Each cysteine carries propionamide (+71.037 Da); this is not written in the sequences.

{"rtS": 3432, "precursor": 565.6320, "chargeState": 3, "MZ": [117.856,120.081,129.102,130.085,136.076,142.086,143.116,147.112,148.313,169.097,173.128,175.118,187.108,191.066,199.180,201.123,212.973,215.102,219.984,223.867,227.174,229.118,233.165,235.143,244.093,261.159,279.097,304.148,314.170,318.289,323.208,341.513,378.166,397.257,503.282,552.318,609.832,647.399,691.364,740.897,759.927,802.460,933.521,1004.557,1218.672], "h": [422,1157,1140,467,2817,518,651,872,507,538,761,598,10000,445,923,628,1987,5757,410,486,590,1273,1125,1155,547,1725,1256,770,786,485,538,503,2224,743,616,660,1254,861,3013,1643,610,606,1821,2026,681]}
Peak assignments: 129.10 (y1-H2O+); 130.09 (y1-NH3+); 136.08 (imm Y); 147.11 (y1+); 187.11 (a2+); 215.10 (b2+); 279.10 (int YD); 314.17 (b3+); 378.17 (int VYD); 397.26 (y3+); 552.32 (y10++); 609.83 (y11++); 647.40 (y5+); 691.36 (y12++); 740.90 (y13++); 933.52 (y8+); 1004.56 (y9+)
What it could be:
* DVVYDVASQAHLHLK (confidence 99%)
Mods: none | Chemical formula: C76H119N21O23 | Calculated mass: 1693.8788 Da | Precursor error: -2.7 ppm | Cleavages seen: 9 of 14 | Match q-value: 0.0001 | Precursor neutral mass: 1693.874 Da | Order taken from the database: D1-V2, S8-A10, H11-L12, H13-L14

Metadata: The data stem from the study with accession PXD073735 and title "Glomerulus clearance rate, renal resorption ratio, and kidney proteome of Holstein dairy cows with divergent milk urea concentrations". Organism of origin: Bos taurus. Proteins were digested with trypsin. Acquired on Q Exactive HF.